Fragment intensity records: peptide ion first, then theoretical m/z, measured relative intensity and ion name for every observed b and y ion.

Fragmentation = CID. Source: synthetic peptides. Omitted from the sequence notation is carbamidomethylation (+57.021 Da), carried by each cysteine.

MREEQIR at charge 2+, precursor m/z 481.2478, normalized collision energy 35
	175.119 | 370 (y(1))
	288.149 | 180 (b(2))
	337.677 | 50 (y(5)++)
	394.192 | 20 (b(6)++)
	415.728 | 90 (y(6)++)
	416.262 | 370 (y(3))
	417.191 | 140 (b(3))
	545.304 | 230 (y(4))
	546.234 | 330 (b(4))
	674.347 | 999 (y(5))
	787.377 | 639 (b(6))

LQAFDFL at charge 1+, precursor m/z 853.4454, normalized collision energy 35
	242.150 | 20 (b(2))
	279.170 | 30 (y(2))
	313.187 | 80 (b(3))
	394.197 | 10 (y(3))
	460.255 | 140 (b(4))
	541.266 | 80 (y(4))
	575.282 | 400 (b(5))
	612.303 | 250 (y(5))
	722.351 | 999 (b(6))
	740.361 | 70 (y(6))

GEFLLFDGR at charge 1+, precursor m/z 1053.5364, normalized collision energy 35
	334.140 | 40 (b(3))
	447.224 | 50 (b(4))
	494.236 | 20 (y(4))
	560.308 | 30 (b(5))
	607.320 | 30 (y(5))
	707.376 | 40 (b(6))
	720.404 | 50 (y(6))
	822.403 | 20 (b(7))
	867.472 | 999 (y(7))
	879.425 | 20 (b(8))
	996.515 | 10 (y(8))

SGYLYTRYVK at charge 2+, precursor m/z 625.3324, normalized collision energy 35
	246.181 | 30 (y(2))
	308.124 | 350 (b(3))
	409.245 | 60 (y(3))
	415.232 | 40 (y(6)++)
	421.208 | 150 (b(4))
	471.774 | 240 (y(7)++)
	502.745 | 50 (b(8)++)
	552.280 | 60 (b(9)++)
	553.306 | 330 (y(8)++)
	565.346 | 250 (y(4))
	581.816 | 140 (y(9)++)
	584.271 | 70 (b(5))
	666.393 | 519 (y(5))
	685.319 | 10 (b(6))
	829.457 | 999 (y(6))
	841.420 | 200 (b(7))
	942.541 | 330 (y(7))
	1004.484 | 320 (b(8))
	1103.552 | 589 (b(9))
	1105.604 | 50 (y(8))

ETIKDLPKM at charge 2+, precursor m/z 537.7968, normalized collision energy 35
	278.153 | 210 (y(2))
	366.210 | 105 (y(6)++)
	375.206 | 526 (y(3))
	422.752 | 158 (y(7)++)
	463.271 | 631 (b(8)++)
	472.277 | 526 (b(4))
	473.276 | 999 (y(8)++)
	488.290 | 683 (y(4))
	587.304 | 421 (b(5))
	603.317 | 210 (y(5))
	700.388 | 421 (b(6))
	731.412 | 263 (y(6))
	797.440 | 158 (b(7))
	844.496 | 158 (y(7))
	925.535 | 263 (b(8))

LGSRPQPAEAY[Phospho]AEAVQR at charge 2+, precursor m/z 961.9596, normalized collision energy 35
	303.178 | 50 (y(2))
	402.246 | 80 (y(3))
	414.246 | 340 (b(4))
	473.283 | 430 (y(4))
	494.218 | 10 (y(8)++)
	511.299 | 20 (b(5))
	594.258 | 20 (y(10)++)
	602.326 | 40 (y(5))
	625.782 | 10 (b(11)++)
	639.357 | 460 (b(6))
	642.785 | 20 (y(11)++)
	661.300 | 20 (b(12)++)
	673.363 | 90 (y(6))
	725.822 | 30 (b(13)++)
	736.410 | 20 (b(7))
	755.340 | 40 (y(13)++)
	761.340 | 50 (b(14)++)
	807.447 | 170 (b(8))
	810.875 | 40 (b(15)++)
	833.391 | 320 (y(14)++)
	874.904 | 30 (b(16)++)
	876.907 | 999 (y(15)++)
	905.418 | 190 (y(16)++)
	916.392 | 110 (y(7))
	936.490 | 490 (b(9))
	987.430 | 400 (y(8))
	1007.527 | 90 (b(10))
	1116.472 | 20 (y(9))
	1187.509 | 50 (y(10))
	1250.557 | 70 (b(11))
	1284.562 | 829 (y(11))
	1321.594 | 60 (b(12))
	1412.621 | 70 (y(12))
	1450.636 | 420 (b(13))
	1509.673 | 619 (y(13))
	1521.673 | 130 (b(14))
	1620.742 | 230 (b(15))
	1748.800 | 200 (b(16))

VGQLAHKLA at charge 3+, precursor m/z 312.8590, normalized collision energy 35
	157.097 | 20 (b(2))
	234.650 | 20 (y(4)++)
	285.156 | 20 (b(3))
	326.711 | 20 (y(6)++)
	390.740 | 70 (y(7)++)
	419.251 | 999 (y(8)++)
	468.293 | 20 (y(4))
	539.330 | 10 (y(5))

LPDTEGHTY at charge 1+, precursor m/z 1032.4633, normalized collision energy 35
	420.188 | 80 (y(3))
	477.209 | 140 (y(4))
	556.261 | 70 (b(5))
	606.252 | 70 (y(5))
	613.283 | 60 (b(6))
	707.299 | 509 (y(6))
	750.342 | 999 (b(7))
	822.326 | 579 (y(7))
	851.389 | 919 (b(8))
	919.379 | 200 (y(8))

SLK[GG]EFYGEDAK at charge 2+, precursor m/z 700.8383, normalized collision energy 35
	218.150 | 40 (y(2))
	333.177 | 40 (y(3))
	443.261 | 250 (b(3))
	462.219 | 20 (y(4))
	519.241 | 260 (y(5))
	572.304 | 100 (b(4))
	592.267 | 40 (b(9)++)
	600.780 | 999 (y(9)++)
	657.322 | 50 (y(10)++)
	682.304 | 270 (y(6))
	719.372 | 40 (b(5))
	829.373 | 260 (y(7))
	882.436 | 110 (b(6))
	939.457 | 20 (b(7))
	958.415 | 440 (y(8))
	1068.500 | 40 (b(8))
	1183.527 | 90 (b(9))
	1200.553 | 60 (y(9))
	1254.564 | 50 (b(10))

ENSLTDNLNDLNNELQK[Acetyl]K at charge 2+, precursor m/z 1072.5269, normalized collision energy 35
	317.218 | 110 (y(2))
	331.125 | 10 (b(3))
	444.209 | 30 (b(4))
	445.277 | 190 (y(3))
	545.257 | 20 (b(5))
	558.361 | 310 (y(4))
	572.304 | 10 (y(9)++)
	660.284 | 60 (b(6))
	685.867 | 10 (y(11)++)
	687.404 | 190 (y(5))
	742.889 | 10 (y(12)++)
	774.326 | 30 (b(7))
	800.402 | 10 (y(13)++)
	801.446 | 460 (y(6))
	850.926 | 180 (y(14)++)
	887.411 | 120 (b(8))
	907.468 | 80 (y(15)++)
	915.489 | 839 (y(7))
	950.984 | 330 (y(16)++)
	999.474 | 80 (b(17)++)
	1001.453 | 80 (b(9))
	1008.006 | 20 (y(17)++)
	1028.573 | 440 (y(8))
	1116.480 | 110 (b(10))
	1143.600 | 569 (y(9))
	1229.564 | 120 (b(11))
	1257.643 | 999 (y(10))
	1343.607 | 100 (b(12))
	1370.727 | 290 (y(11))
	1457.650 | 60 (b(13))
	1484.770 | 370 (y(12))
	1586.693 | 80 (b(14))
	1599.797 | 260 (y(13))
	1699.777 | 90 (b(15))
	1700.845 | 310 (y(14))
	1813.929 | 10 (y(15))
	1827.836 | 70 (b(16))
	1997.941 | 30 (b(17))

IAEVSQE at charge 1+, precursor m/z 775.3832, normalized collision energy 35
	276.119 | 90 (y(2))
	314.171 | 180 (b(3))
	363.151 | 410 (y(3))
	413.239 | 430 (b(4))
	462.219 | 280 (y(4))
	500.271 | 220 (b(5))
	591.262 | 320 (y(5))
	628.330 | 999 (b(6))
	662.299 | 30 (y(6))